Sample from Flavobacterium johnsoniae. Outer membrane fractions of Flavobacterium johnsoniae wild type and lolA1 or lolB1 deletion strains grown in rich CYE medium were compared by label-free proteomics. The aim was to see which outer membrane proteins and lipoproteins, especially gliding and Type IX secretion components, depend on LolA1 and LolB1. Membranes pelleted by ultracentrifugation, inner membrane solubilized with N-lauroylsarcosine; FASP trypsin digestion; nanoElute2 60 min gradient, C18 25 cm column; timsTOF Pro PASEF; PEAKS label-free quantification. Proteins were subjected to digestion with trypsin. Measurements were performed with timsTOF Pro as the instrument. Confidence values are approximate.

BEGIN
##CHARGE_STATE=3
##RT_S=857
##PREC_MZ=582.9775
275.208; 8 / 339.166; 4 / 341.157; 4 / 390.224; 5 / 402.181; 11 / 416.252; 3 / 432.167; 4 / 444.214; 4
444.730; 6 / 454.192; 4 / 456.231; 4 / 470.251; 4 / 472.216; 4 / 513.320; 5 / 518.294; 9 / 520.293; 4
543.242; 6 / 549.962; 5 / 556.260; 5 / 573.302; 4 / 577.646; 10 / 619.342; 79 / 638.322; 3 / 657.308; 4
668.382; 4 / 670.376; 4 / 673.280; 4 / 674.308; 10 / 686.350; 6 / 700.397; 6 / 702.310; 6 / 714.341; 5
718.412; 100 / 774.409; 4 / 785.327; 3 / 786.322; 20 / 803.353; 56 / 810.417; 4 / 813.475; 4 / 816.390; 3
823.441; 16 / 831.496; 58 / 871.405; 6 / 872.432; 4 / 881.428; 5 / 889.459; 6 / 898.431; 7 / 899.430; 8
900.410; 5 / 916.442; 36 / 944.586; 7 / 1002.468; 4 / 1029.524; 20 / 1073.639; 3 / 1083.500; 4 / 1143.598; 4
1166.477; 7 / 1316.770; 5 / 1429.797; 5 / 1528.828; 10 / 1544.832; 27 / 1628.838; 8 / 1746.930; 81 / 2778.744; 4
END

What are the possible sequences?
TTDNKNEILVTQDKK
Conf.: 99%
Competing matches: n/a

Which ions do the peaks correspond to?
275.21 (y2), 518.29 (y4), 619.34 (y5), 718.41 (y6), 831.50 (y7), 416.25 (y7^2), 944.59 (y8), 1429.80 (y12), 1544.83 (y13), 823.44 (y14^2), 674.31 (b6), 803.35 (b7), 402.18 (b7^2), 916.44 (b8), 1029.52 (b9), 700.40 (y6-H2O), 813.48 (y7-H2O), 1628.84 (y14-NH3), 543.24 (b5-NH3), 786.32 (b7-NH3), 898.43 (b8-H2O), 1746.93 (p), 472.22 (int(DNKN))

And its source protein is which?
TonB-dependent receptor (Fjoh_1696, A5FJ96), residues 727 to 741.